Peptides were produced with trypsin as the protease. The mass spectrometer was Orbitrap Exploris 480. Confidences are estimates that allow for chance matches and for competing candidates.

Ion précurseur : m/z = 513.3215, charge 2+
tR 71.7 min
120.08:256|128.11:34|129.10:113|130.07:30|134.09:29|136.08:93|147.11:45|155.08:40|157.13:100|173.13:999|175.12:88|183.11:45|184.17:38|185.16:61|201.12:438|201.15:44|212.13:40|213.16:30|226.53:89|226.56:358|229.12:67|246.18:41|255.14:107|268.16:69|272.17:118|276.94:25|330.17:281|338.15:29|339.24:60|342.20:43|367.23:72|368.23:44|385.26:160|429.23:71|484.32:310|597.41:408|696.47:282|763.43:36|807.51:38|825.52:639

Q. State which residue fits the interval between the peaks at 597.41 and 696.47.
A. The separation is 99.06, consistent with valine (V) at residue mass 99.07.

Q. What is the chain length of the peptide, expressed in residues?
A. Peptide length = 9 residues.

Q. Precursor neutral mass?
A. Subtract 1.00728 from the m/z and multiply the result by 2: 1024.628 Da.

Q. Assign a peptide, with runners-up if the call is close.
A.
1. SIEVIVLPR, probability 99%

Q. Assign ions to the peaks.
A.
  173.13 a2+
  175.12 y1+
  183.11 b2-H2O+
  185.16 int(VI-CO)
  201.12 b2+
  213.16 int(VI)
  229.12 int(EV)
  255.14 y2-NH3+
  272.17 y2+
  330.17 b3+
  342.20 int(IEV)
  368.23 y3-NH3+
  385.26 y3+
  429.23 b4+
  484.32 y4+
  597.41 y5+
  696.47 y6+
  807.51 y7-H2O+
  825.52 y7+

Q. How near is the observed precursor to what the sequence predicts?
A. The deviation from the calculated m/z of 513.3213 is +0.4 ppm.